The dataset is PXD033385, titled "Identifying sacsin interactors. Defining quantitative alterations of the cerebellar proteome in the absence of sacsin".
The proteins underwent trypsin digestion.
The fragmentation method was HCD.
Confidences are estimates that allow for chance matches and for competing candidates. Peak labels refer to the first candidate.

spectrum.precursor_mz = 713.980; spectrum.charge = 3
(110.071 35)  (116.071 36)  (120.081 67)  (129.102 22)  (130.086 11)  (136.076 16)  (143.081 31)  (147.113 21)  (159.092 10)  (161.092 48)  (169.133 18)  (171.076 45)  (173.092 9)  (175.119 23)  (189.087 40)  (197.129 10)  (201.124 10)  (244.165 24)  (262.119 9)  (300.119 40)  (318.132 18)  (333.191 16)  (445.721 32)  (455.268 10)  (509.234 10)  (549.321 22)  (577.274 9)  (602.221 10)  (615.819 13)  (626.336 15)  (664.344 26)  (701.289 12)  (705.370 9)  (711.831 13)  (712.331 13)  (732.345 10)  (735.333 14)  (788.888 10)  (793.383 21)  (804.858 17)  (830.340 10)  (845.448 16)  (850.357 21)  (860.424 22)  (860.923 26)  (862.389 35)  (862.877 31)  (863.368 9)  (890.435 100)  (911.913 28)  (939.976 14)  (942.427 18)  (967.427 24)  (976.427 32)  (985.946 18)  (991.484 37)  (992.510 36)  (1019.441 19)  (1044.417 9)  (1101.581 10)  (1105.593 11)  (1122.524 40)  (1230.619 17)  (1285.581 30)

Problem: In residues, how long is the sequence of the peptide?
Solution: Residue count: 18.

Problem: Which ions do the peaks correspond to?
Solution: 175.119 y1, 549.321 y4, 664.344 y5, 793.383 y6, 890.435 y7, 445.721 y7^2, 991.484 y8, 1122.524 y9, 1285.581 y10, 711.831 y11^2, 804.858 y13^2, 911.913 y15^2, 976.427 y16^2, 189.087 b2, 318.132 b3, 967.427 y16-H2O^2, 171.076 b2-H2O, 300.119 b3-H2O, 161.092 a2, 110.071 imm H, 120.081 imm F, 136.076 imm Y, 712.331 y11^2+i

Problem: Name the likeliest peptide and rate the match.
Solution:
  STEVDGEHYMTPEDFVQR (confident)

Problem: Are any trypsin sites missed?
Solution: No.

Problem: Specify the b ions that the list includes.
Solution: b2 and b3.

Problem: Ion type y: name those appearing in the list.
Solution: y1, y4, y5, y6, y7, y8, y9, y10, y11, y13, y15 and y16.